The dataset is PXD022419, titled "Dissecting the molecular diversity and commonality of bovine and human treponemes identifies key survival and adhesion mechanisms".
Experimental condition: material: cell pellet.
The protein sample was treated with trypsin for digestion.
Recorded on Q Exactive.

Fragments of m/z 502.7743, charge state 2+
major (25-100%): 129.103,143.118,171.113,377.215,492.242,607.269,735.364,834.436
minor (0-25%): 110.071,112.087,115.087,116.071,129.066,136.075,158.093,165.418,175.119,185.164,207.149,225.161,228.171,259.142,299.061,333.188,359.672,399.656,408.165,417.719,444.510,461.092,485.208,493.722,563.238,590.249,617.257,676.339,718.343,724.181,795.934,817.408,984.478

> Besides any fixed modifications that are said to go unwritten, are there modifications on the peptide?
No modifications to list.

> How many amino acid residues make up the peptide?
Its length is 9 residues.

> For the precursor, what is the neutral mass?
Subtract 1.00728 from the m/z and multiply the result by 2: 1003.534 Da.

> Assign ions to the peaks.
112.087 -> imm(R-17) | 143.118 -> a2 | 158.093 -> y1-17 | 171.113 -> b2 | 175.119 -> y1 | 228.171 -> internal-VK | 259.142 -> y2-17 | 359.672 -> y6-17^2 | 377.215 -> y3 | 417.719 -> y7^2 | 492.242 -> y4 | 607.269 -> y5 | 718.343 -> y6-17 | 735.364 -> y6 | 817.408 -> y7-17 | 834.436 -> y7

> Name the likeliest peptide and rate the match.
GIVKDDTTR, 0.99